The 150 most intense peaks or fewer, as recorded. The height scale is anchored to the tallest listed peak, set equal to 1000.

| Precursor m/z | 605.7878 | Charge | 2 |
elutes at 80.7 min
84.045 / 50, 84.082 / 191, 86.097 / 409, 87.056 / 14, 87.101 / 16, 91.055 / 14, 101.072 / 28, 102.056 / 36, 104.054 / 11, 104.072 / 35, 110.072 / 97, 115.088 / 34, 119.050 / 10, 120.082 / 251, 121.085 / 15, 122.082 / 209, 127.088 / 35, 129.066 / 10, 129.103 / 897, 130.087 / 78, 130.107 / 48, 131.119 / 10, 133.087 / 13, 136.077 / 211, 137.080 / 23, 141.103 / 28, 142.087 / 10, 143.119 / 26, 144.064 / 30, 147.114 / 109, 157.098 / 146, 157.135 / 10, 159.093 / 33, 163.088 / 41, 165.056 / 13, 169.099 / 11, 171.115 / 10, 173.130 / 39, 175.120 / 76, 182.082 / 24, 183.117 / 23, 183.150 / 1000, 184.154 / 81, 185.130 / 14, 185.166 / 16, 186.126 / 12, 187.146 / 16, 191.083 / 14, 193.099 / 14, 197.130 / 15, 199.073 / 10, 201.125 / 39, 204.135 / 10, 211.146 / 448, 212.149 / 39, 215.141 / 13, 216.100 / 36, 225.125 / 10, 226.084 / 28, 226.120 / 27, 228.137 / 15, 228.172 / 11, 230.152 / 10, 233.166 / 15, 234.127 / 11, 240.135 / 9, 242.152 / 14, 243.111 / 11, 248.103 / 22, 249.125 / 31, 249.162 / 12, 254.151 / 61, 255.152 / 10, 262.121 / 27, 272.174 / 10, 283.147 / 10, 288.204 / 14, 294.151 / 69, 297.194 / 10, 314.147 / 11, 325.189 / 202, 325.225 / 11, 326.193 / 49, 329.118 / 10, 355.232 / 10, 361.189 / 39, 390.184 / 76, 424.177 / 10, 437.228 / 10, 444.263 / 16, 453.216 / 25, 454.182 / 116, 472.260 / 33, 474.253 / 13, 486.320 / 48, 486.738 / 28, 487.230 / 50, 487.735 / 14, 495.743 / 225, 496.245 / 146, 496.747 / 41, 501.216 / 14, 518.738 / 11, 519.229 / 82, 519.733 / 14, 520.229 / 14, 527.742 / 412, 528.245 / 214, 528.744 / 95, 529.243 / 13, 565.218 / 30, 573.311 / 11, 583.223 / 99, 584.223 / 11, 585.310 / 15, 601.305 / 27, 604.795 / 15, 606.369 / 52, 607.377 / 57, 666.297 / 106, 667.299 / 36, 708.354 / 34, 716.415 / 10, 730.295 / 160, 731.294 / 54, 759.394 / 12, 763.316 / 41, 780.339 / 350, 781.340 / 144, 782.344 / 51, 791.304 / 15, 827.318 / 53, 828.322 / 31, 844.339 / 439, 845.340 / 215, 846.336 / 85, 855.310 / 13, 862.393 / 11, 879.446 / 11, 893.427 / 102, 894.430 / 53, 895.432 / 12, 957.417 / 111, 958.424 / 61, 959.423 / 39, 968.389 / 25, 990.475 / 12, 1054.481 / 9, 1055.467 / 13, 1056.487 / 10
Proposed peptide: GVPLNFEC(+57.02)M(+15.99)K [99%]
PTMs: carbamidomethylation on C8 and oxidation on M9; Molecular formula: C52H83N13O16S2; Theoretical neutral mass: 1209.5522 Da; Explained intensity: 78%; Bond coverage: 8 of 9; Measured neutral mass: 1209.561 Da
Fragment ions: 84.045: immonium E-H2O; 84.082: immonium K-NH3; 86.097: immonium L/I; 87.056: immonium N; 87.101: immonium L/I isotope; 102.056: immonium E; 104.054: immonium M; 120.082: immonium F; 121.085: immonium F isotope; 129.103: a2; 130.087: y1-NH3; 130.107: a2 isotope; 147.114: y1; 157.098: b2; 183.150: int. PL-CO; 184.154: int. PL-CO isotope; 197.130: int. VP; 211.146: int. PL; 212.149: int. PL isotope; 228.137: int. LN; 230.152: y2-CH4SO; 234.127: int. NF-CO; 254.151: b3; 255.152: b3 isotope; 262.121: int. NF; 294.151: y2; 325.189: int. PLN; 326.193: int. PLN isotope; 390.184: y3-CH4SO; 454.182: y3; 472.260: int. PLNF; 495.743: y8-CH4SO²⁺; 496.245: y8-CH4SO²⁺ isotope; 496.747: y8-CH4SO²⁺ 2nd isotope; 518.738: y8-H2O²⁺; 519.229: y8-NH3²⁺; 519.733: y8-NH3²⁺ isotope; 527.742: y8²⁺; 528.245: y8²⁺ isotope; 528.744: y8²⁺ 2nd isotope; 529.243: y8²⁺ 3rd isotope; 565.218: y4-H2O; 583.223: y4; 584.223: y4 isotope; 601.305: int. PLNFE; 666.297: y5-CH4SO; 667.299: y5-CH4SO isotope; 730.295: y5; 731.294: y5 isotope; 780.339: y6-CH4SO; 781.340: y6-CH4SO isotope; 782.344: y6-CH4SO 2nd isotope; 827.318: y6-NH3; 828.322: y6-NH3 isotope; 844.339: y6; 845.340: y6 isotope; 893.427: y7-CH4SO; 894.430: y7-CH4SO isotope; 895.432: y7-CH4SO 2nd isotope; 957.417: y7; 958.424: y7 isotope; 959.423: y7 2nd isotope; 990.475: y8-CH4SO; 1054.481: y8

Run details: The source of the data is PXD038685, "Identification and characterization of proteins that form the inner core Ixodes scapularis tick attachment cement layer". The study's record names Ixodes scapularis and Oryctolagus cuniculus. Conditions of this sample: extract: urea protein extract, trypsin digest. Enzyme: trypsin. The mass spectrometer used for acquisition was Q Exactive HF.